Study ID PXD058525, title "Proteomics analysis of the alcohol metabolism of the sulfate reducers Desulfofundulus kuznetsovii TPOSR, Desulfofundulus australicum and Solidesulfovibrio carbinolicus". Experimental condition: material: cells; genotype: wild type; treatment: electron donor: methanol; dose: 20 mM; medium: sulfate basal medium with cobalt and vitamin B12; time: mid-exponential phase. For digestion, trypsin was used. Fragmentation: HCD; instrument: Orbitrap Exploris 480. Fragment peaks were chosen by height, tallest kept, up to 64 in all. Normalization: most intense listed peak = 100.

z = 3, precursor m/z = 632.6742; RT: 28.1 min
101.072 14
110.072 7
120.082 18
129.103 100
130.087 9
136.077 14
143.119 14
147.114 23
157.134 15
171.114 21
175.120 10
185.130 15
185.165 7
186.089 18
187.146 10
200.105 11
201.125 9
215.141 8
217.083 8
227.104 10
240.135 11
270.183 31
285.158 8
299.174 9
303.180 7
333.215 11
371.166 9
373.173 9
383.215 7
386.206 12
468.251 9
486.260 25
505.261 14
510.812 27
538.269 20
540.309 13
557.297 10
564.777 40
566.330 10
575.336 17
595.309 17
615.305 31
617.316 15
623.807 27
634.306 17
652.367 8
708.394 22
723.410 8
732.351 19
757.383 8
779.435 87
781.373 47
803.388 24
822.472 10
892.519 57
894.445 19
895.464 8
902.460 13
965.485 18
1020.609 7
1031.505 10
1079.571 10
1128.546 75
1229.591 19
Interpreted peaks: 101.072 [Imm-Q]; 110.072 [Imm-H]; 136.077 [Imm-Y]; 143.119 [a2]; 171.114 [b2]; 175.120 [y1]; 270.183 [b3]; 285.158 [internal GQV]; 299.174 [internal IGQ]; 383.215 [y3]; 386.206 [internal GQVT]; 564.777 [y10++]; 615.305 [y11++]; 617.316 [y5]; 732.351 [y6]; 757.383 [y14++]; 803.388 [y7]; 902.460 [y8]; 1031.505 [y9]; 1128.546 [y10]; 1229.591 [y11]
Match: LGVIGQVTPEVADAYHAR
Probability: 99%
Calculated monoisotopic mass: 1894.9901 Da | Precursor mass error: +5.6 ppm | Intensity explained: 33% | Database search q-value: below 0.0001 | Protein match: Phenylalanine--tRNA ligase beta subunit (pheT, A0A4V0YR52) | Location: 665-682
Probably co-isolated: DEKIALFDSVK, charge 2, m/z 632.84; its peaks: 147.114 [y1]; 333.215 [y3]; 373.173 [b3]; 486.260 [b4]; 557.297 [b5]; 595.309 [y5]; 708.394 [y6]; 779.435 [y7]; 892.519 [y8]; 1020.609 [y9]